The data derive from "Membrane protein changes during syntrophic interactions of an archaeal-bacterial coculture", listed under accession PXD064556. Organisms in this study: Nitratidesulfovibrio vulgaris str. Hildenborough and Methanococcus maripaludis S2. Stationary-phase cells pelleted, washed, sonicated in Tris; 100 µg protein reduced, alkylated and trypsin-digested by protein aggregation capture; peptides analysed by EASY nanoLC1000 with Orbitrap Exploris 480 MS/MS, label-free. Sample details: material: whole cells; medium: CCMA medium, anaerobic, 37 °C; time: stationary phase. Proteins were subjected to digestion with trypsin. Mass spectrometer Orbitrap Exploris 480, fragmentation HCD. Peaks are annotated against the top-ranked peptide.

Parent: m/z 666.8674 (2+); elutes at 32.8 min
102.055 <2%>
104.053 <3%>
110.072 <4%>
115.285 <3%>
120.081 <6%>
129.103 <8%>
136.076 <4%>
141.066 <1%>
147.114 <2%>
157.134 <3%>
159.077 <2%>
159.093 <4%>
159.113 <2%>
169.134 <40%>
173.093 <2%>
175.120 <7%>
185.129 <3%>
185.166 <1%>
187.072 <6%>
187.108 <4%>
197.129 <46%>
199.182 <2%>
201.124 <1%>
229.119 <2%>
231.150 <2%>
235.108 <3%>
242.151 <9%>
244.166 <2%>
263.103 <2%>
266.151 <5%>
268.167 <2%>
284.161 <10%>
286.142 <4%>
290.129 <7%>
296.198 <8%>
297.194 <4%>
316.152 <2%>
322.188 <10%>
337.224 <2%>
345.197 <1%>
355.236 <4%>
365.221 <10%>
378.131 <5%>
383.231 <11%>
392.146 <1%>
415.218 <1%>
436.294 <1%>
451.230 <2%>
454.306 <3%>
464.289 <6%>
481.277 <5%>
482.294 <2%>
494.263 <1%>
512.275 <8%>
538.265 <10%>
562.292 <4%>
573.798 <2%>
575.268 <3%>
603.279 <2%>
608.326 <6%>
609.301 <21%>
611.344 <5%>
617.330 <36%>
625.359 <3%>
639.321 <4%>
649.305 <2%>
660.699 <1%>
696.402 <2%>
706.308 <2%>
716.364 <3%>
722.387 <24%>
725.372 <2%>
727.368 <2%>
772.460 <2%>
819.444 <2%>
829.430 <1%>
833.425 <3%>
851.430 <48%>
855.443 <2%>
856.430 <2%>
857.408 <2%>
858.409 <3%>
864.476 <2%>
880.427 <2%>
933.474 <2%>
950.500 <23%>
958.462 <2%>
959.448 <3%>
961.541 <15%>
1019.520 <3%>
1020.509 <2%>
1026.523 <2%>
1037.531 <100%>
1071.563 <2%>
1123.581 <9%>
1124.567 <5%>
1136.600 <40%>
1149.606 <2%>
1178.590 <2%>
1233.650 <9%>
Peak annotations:
y1 +R	175.120
y2 +F	322.188
y3 +E	451.230
y4 +S	538.265
y5 +A	609.301
y6 +I	722.387
y7 +E	851.430
y8 +V	950.500
y9 +S	1037.531
y10 +V	1136.600
y11 +P	1233.650
y11²⁺	617.330
b2 +VP	197.129
b3 +V	296.198
b4 +S	383.231
b5 +V	482.294
b6 +E	611.344
y7-H2O	833.425
y8-NH3	933.474
y9-H2O	1019.520
y9-NH3	1020.509
y11-H2O²⁺	608.326
b4-H2O	365.221
b5-H2O	464.289
a2	169.134
a4	355.236
a5	454.306
internal-AS-H2O	141.066
internal-IA-CO	157.134
internal-AS	159.077
internal-VS-CO	159.113
internal-IA	185.129
internal-VS	187.108
internal-VE-CO	201.124
internal-VE	229.119
internal-PVS-H2O	266.151
internal-PVS	284.161
internal-SVE	316.152
internal-VSVE	415.218
internal-PVSVE	512.275
internal-PVSVEI	625.359
imm E	102.055
imm F	120.081
Interpretation: VPVSVEIASEFR [99%]
Formula: C60H97N15O19 | Monoisotopic mass: 1331.7085 Da | Backbone bonds with an ion: 11 of 11 | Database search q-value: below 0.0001 | Species: Nitratidesulfovibrio vulgaris | Residues the ladder does not order: none